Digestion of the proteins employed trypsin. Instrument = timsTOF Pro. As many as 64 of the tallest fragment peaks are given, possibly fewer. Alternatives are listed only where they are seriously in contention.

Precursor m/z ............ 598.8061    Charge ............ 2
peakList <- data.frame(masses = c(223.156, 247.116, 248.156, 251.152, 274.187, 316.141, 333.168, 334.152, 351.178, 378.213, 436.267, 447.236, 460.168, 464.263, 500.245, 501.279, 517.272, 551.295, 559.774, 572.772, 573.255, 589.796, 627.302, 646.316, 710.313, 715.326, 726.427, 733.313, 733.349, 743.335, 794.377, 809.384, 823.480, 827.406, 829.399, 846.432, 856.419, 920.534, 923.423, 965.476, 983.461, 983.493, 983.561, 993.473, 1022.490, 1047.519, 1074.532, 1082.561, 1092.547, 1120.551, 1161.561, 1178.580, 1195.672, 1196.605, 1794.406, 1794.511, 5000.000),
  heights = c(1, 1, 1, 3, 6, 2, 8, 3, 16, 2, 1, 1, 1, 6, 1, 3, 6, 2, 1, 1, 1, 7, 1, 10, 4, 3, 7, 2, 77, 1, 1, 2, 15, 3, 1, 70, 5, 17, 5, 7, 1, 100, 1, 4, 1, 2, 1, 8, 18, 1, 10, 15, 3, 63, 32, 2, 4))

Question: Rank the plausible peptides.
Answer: NVHLSENEVR
Confidence: 0.99

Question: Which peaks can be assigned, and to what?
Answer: int. HL-CO (223.156), int. HL (251.152), y2 (274.187), b3-H2O (333.168), b3-NH3 (334.152), b3 (351.178), a4 (436.267), b4-NH3 (447.236), int. SENE (460.168), b4 (464.263), y4-NH3 (500.245), y4 (517.272), b5 (551.295), p-H2O++ (589.796), y5 (646.316), y6 (733.349), b7 (794.377), y7-NH3 (829.399), y7 (846.432), b8 (923.423), y8-H2O (965.476), y8 (983.493), b9 (1022.490), y9 (1082.561), p (1196.605)